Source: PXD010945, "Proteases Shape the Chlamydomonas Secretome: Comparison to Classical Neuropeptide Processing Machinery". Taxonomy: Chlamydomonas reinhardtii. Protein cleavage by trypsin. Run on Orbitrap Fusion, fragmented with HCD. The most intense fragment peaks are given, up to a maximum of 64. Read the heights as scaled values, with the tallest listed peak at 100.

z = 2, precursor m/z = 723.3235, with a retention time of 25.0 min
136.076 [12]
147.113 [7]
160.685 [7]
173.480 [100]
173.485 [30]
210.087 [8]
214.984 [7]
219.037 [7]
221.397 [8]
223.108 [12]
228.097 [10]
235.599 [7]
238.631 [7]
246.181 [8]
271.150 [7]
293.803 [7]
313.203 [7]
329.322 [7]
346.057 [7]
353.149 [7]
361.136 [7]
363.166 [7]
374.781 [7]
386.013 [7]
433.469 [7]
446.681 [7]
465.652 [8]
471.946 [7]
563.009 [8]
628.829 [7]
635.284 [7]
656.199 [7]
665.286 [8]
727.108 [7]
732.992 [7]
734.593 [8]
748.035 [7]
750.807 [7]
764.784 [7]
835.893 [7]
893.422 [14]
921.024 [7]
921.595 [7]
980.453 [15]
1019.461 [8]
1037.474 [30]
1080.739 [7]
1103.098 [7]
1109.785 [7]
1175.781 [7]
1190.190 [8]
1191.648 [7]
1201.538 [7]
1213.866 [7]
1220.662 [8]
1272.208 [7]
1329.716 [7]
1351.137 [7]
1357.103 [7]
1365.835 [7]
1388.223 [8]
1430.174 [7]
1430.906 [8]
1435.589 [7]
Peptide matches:
- ASSYGSGTESTGDVK (highly likely)
PTMs: none
Mass error: +0.5 ppm
Intensity explained: 18%
Bonds covered: 5 of 14
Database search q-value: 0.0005
Protein match: Hypoxanthine phosphoribosyltransferase (CHLRE_17g708100v5, A8IR93)
Measured neutral mass: 1444.632 Da
Assignments: [(1037.474, "y_11"), (980.453, "y_10"), (893.422, "y_9"), (136.076, "Y immonium"), (228.097, "b_3-H2O"), (1019.461, "y_11-H2O"), (246.181, "y_2"), (635.284, "y_13-H2O++"), (147.113, "y_1")]